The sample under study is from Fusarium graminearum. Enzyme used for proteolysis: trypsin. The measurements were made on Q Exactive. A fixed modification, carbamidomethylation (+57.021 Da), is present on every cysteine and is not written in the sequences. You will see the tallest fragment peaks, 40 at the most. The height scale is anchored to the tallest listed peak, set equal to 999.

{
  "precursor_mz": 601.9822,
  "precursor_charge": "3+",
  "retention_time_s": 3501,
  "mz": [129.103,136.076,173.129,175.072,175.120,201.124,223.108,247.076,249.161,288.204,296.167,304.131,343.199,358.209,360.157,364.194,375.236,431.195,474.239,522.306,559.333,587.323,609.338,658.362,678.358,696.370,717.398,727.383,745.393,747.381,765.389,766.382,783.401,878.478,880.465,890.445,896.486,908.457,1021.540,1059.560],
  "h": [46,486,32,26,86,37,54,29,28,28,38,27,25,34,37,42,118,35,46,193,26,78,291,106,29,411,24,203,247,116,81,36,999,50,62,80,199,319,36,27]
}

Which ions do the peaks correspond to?
- imm(Y), 136.076
- int(LS-CO), 173.129
- int(SS), 175.072
- y(1), 175.120
- int(LS), 201.124
- int(DM), 247.076
- y(2), 288.204
- y(5)-H2O²⁺, 296.167
- b(3), 343.199
- y(3)-NH3, 358.209
- int(DML), 360.157
- b(7)-H2O²⁺, 364.194
- y(3), 375.236
- int(DMLA), 431.195
- b(4), 474.239
- y(4), 522.306
- a(5), 559.333
- b(5), 587.323
- y(5), 609.338
- b(6), 658.362
- y(6)-H2O, 678.358
- y(6), 696.370
- a(7), 717.398
- b(7)-H2O, 727.383
- b(7), 745.393
- y(7)-H2O, 765.389
- y(7)-NH3, 766.382
- y(7), 783.401
- y(8)-H2O, 878.478
- a(8), 880.465
- b(8)-H2O, 890.445
- y(8), 896.486
- b(8), 908.457
- b(9), 1021.540
- y(9), 1059.560

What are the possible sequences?
KVDMLASYLSSSFSLR
Match confidence: confident
Other candidates: -

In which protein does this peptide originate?
60S ribosomal protein L6 (FUG_LOCUS257870, A0A2H3GA00, Gibberella zeae), residues 175 to 190.

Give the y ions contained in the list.
y1, y2, y3, y4, y5, y6, y7, y8 and y9.

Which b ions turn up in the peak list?
b3, b4, b5, b6, b7, b8 and b9.